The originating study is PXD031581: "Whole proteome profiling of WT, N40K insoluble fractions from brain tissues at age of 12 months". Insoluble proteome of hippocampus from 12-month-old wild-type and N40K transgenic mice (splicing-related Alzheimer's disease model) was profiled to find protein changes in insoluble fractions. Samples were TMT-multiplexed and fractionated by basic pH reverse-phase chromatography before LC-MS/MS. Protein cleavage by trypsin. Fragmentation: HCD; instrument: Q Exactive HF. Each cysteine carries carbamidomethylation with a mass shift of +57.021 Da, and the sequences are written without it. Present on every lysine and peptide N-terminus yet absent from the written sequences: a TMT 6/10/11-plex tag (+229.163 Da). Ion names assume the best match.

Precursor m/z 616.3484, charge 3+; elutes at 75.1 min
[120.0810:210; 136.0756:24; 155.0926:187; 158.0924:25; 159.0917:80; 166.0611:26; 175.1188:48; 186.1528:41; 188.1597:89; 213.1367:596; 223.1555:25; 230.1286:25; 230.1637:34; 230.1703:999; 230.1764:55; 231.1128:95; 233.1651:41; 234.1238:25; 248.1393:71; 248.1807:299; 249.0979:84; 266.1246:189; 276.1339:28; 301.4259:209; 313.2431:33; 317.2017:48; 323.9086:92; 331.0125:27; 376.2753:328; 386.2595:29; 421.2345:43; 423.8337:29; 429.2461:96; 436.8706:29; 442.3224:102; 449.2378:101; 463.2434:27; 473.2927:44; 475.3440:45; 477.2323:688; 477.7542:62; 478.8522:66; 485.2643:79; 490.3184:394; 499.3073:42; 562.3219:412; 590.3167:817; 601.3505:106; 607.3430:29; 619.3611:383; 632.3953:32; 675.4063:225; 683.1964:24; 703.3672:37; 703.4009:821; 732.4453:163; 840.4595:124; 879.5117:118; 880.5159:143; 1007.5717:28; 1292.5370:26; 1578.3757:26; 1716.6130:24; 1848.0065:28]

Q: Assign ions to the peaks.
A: y1 at 376.28, y2 at 490.32, y3 at 619.36, y4 at 732.45, y5 at 879.51, y6 at 1007.57, b1 at 317.20, b2 at 477.23, b3 at 590.32, b4 at 703.40, b5 at 840.46, y2-NH3 at 473.29, y3-H2O at 601.35, a2 at 449.24, a3 at 562.32, a4 at 675.41, int. QF-CO at 248.14, int. HQ at 266.12, int. QF at 276.13, imm(F) at 120.08, intact tag at 230.17

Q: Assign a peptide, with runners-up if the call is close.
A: {"SCLLHQFIENK": "99%"}

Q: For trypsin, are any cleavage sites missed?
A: None present.

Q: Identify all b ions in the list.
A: b1, b2, b3, b4 and b5.

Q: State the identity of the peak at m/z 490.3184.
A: The identity of the m/z 490.3184 peak is y2: the last 2 residues (NK), charge 1+.

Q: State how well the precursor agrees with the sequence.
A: m/z calculated: 616.3465. Resulting error: +3.1 ppm.